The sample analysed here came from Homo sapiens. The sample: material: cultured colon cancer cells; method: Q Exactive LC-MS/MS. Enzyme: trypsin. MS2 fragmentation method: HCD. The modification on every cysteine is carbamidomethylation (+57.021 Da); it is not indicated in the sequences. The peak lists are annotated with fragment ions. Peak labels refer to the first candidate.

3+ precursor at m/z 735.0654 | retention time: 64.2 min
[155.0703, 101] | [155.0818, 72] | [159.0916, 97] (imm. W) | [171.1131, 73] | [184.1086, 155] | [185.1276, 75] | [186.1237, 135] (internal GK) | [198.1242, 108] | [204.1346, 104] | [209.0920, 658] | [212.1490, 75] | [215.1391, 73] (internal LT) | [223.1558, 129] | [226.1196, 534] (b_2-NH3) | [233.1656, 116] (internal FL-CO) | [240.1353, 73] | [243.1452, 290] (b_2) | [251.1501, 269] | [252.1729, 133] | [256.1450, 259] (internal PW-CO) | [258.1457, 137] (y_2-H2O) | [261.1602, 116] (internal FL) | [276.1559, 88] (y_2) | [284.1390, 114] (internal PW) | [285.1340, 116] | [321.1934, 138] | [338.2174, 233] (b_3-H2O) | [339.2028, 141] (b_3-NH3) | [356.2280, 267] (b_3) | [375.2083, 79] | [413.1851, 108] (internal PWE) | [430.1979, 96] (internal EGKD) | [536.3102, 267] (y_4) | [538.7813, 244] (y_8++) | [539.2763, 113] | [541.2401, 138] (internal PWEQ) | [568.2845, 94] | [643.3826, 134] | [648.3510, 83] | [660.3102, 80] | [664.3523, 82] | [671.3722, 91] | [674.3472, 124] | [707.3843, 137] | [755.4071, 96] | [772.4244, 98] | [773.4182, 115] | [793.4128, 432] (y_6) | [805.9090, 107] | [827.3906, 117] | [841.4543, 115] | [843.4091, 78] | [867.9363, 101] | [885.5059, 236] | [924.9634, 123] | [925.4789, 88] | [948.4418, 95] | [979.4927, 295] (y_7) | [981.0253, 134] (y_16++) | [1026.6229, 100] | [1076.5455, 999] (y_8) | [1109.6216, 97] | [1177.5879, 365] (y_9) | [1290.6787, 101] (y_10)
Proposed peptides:
  NKLEGKDKLTPWEQFLEK, secure, 99%
Mods: none | Chemical formula: C101H159N25O30 | Precursor mass error: +2.7 ppm | Protein match: ESF1 homolog (ESF1, Q9H501) | Species: Homo sapiens | Observed mass: 2202.174 Da | Stretches of unproven order: N1-K2, E4-K8, E13-Q14, F15-L16, E17-K18